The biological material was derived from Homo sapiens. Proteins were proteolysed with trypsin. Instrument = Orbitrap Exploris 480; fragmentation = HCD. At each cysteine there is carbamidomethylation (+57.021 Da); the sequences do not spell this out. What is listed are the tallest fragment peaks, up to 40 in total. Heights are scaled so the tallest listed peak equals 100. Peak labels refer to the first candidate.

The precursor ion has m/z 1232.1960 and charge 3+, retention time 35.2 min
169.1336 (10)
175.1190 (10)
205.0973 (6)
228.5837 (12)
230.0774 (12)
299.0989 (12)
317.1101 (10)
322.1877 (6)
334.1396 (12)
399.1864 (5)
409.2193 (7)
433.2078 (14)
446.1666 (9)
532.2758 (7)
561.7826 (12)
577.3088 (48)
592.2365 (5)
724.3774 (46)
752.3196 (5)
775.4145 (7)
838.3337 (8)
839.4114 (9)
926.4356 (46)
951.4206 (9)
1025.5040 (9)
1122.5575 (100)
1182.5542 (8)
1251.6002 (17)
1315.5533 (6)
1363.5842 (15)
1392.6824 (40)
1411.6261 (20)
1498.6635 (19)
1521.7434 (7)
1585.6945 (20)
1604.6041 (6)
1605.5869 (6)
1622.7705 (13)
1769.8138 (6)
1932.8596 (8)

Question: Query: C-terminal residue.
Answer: It is arginine (R).

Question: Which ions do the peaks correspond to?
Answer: 175.1190 is y1, 322.1877 is y2, 409.2193 is y3, 577.3088 is y5, 724.3774 is y6, 839.4114 is y7, 926.4356 is y8, 1025.5040 is y9, 1122.5575 is y10, 561.7826 is y10++, 1251.6002 is y11, 1411.6261 is y12, 1498.6635 is y13, 1585.6945 is y14, 1363.5842 is y26++, 230.0774 is b2, 317.1101 is b3, 592.2365 is b5, 299.0989 is b3-H2O, 446.1666 is b4-H2O, 838.3337 is b7-H2O, 951.4206 is b8-H2O, 399.1864 is internal PVSD

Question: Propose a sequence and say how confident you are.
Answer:
1. DNSFQYTIPHDDSLSGSSSASSCEPVSDFPASFR: confident

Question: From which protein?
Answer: Zinc finger protein 512 (ZNF512, Q96ME7), residues 39 to 72.

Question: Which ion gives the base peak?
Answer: Ion y10 is the peak at m/z 1122.5575: the last 10 residues (PVSDFPASFR), charge 1+.

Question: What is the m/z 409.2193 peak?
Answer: m/z 409.2193 is due to y3, that is, the last 3 residues (SFR), charge 1+.

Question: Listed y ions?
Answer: y1, y2, y3, y5, y6, y7, y8, y9, y10, y11, y12, y13, y14 and y26.